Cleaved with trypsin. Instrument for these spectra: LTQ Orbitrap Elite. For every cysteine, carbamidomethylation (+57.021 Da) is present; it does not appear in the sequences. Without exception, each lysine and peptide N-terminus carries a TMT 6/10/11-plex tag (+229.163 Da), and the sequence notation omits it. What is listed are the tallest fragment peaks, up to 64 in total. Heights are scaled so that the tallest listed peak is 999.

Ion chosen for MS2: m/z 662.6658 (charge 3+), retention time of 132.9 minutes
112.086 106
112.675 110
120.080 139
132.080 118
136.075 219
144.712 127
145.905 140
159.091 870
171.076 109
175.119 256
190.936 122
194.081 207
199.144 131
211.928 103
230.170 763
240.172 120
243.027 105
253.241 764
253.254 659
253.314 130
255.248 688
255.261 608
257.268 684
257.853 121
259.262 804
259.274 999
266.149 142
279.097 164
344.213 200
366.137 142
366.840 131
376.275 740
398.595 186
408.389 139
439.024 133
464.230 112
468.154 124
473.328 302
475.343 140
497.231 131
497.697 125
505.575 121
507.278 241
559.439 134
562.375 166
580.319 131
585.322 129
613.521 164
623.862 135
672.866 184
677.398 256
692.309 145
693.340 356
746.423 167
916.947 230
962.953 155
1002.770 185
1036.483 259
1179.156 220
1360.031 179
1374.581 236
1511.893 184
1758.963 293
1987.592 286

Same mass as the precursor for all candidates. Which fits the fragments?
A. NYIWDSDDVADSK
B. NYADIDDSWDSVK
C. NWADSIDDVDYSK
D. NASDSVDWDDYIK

NYADIDDSWDSVK, listed as B.

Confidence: very high
Peak assignments: 159.091 immonium W, 230.170 cleaved tag, 376.275 y1, 693.340 b4, 1036.483 b7, 677.398 y4, 507.278 b2, 136.075 immonium Y, 344.213 b1, 562.375 y3, 475.343 y2